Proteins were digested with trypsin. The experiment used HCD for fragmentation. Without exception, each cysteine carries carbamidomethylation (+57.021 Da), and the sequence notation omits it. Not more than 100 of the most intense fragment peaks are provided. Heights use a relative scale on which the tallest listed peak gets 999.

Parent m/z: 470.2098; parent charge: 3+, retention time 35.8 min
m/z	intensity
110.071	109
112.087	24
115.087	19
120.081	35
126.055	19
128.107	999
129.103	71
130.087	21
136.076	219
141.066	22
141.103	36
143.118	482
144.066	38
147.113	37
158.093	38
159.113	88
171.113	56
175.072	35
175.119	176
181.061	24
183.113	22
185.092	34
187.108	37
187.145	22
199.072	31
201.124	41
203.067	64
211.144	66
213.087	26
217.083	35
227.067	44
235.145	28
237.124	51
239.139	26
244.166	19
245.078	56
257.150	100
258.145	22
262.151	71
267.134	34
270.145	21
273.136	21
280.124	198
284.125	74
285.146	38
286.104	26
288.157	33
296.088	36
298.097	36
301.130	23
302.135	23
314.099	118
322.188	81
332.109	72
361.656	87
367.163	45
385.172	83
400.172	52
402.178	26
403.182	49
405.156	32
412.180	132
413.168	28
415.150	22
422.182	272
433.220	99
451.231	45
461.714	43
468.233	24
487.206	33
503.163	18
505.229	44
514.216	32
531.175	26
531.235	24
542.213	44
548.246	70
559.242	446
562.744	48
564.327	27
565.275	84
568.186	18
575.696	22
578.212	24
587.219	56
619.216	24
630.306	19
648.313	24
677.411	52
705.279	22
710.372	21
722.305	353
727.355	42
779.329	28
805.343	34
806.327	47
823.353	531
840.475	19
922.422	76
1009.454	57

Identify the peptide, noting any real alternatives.
(ac)-LEDSVTYHCSR (prob. 0.99)

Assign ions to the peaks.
{"110.071": "H immonium", "112.087": "R-NH3 immonium", "128.107": "a1", "136.076": "Y immonium", "158.093": "y1-NH3", "159.113": "int SV-CO", "175.072": "int DS-CO", "175.119": "y1", "183.113": "int VT-H2O", "187.108": "int SV", "201.124": "int VT", "203.067": "int DS", "217.083": "int ED-CO", "227.067": "int ED-H2O", "245.078": "int ED", "257.150": "a2", "262.151": "y2", "267.134": "b2-H2O", "270.145": "int SVT-H2O", "273.136": "int YH-CO", "280.124": "y4++", "284.125": "int DSV-H2O", "285.146": "b2", "288.157": "int SVT", "298.097": "int HC", "301.130": "int YH", "302.135": "int DSV", "314.099": "int EDS-H2O", "332.109": "int EDS", "361.656": "y5++", "400.172": "b3", "402.178": "int TYH", "403.182": "int DSVT", "405.156": "y3-NH3", "412.180": "y6++", "422.182": "y3", "461.714": "y7++", "487.206": "b4", "505.229": "y8++", "542.213": "y4-NH3", "559.242": "y4", "562.744": "y9++", "705.279": "y5-NH3", "722.305": "y5", "805.343": "y6-H2O", "806.327": "y6-NH3", "823.353": "y6", "922.422": "y7", "1009.454": "y8"}

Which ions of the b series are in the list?
b2, b3 and b4.

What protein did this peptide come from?
Complement factor B (CFB, P00751), residues 183 to 193.

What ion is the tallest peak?
Peak m/z 128.107 -> a1: the first residue (L), charge 1+, minus CO.